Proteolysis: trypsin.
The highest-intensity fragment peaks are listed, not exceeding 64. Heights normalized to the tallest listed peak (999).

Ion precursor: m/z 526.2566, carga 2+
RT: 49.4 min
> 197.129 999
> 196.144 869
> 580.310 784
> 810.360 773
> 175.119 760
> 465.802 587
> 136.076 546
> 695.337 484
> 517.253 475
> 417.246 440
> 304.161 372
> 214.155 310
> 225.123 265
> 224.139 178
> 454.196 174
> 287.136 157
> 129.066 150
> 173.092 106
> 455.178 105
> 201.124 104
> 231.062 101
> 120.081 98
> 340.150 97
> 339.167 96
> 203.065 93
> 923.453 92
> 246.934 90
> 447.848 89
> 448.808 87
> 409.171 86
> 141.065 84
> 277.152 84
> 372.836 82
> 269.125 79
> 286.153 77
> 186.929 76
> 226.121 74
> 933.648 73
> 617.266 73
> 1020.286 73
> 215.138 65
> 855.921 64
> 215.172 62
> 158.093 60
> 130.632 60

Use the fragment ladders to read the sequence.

The precursor at m/z 526.2566, charge 2+, has a neutral mass of 1050.499 Da.

Reading from the C-terminal end, the y series starts at water plus a proton (19.018):
y1 175.119: +156.101 = R
y2 304.161: +129.042 = E
y3 417.246: +113.085 = L/I
y4 580.310: +163.064 = Y
y5 695.337: +115.027 = D
y6 810.360: +115.023 = D
y7 923.453: +113.093 = L/I
The last y ion falls 128.05 short of MH+, which corresponds to Q

Matched peptide: QLDDYLER. Calculated mass: 1050.498 Da. Telling L from I takes more than these masses.

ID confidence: 99%
Labelled peaks:
175.119: y1 +R
304.161: y2 +E
417.246: y3 +L
580.310: y4 +Y
695.337: y5 +D
810.360: y6 +D
923.453: y7 +L
158.093: y1-NH3
286.153: y2-H2O
287.136: y2-NH3
224.139: b2-H2O
225.123: b2-NH3
339.167: b3-H2O
340.150: b3-NH3
454.196: b4-H2O
455.178: b4-NH3
214.155: a2
517.253: p-H2O^2+
203.065: int. DD-CO
231.062: int. DD
136.076: imm Y